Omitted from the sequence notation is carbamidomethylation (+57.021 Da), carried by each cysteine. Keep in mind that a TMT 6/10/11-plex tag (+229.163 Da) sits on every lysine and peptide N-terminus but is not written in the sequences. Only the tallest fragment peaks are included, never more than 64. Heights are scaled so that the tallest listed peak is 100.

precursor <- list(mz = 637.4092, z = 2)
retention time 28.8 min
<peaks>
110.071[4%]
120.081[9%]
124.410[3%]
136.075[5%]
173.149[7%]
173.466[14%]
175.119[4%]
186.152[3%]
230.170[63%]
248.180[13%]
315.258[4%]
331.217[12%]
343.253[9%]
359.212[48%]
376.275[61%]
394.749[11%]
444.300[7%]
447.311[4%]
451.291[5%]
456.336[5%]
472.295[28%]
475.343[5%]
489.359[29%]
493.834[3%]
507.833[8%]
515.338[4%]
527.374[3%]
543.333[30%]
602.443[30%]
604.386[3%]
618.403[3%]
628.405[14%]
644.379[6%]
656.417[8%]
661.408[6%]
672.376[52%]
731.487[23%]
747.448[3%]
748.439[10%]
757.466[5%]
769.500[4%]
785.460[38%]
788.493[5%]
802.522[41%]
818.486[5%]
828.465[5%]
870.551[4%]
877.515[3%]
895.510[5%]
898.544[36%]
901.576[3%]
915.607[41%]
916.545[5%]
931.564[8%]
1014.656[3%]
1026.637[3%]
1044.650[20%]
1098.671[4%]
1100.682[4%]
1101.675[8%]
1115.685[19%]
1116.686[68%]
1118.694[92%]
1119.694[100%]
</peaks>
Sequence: ELAELLK
Probability: 80%
Alternatives: ELAEILK (20%)
These differ only by I and L, which have the same mass.
Fragment ions (first sequence): {"376.275": "y1+", "489.359": "y2+", "602.443": "y3+", "731.487": "y4+", "802.522": "y5+", "915.607": "y6+", "359.212": "b1+", "472.295": "b2+", "543.333": "b3+", "672.376": "b4+", "785.460": "b5+", "898.544": "b6+", "331.217": "a1+", "444.300": "a2+", "515.338": "a3+", "644.379": "a4+", "757.466": "a5+", "870.551": "a6+", "628.405": "precursor-H2O++", "230.170": "cleaved tag"}

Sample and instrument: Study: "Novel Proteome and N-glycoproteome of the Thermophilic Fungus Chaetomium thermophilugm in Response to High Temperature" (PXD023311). Sample origin: Thermochaetoides thermophila. Experimental condition: strain: CGMCC 3.17990; material: mycelium; medium: CCM medium; time: 3 days growth; temperature: 30, 50 and 55 °C mixed in one TMT set; fraction: 3. Protease: trypsin. MS instrument: Q Exactive Plus | fragmentation: HCD.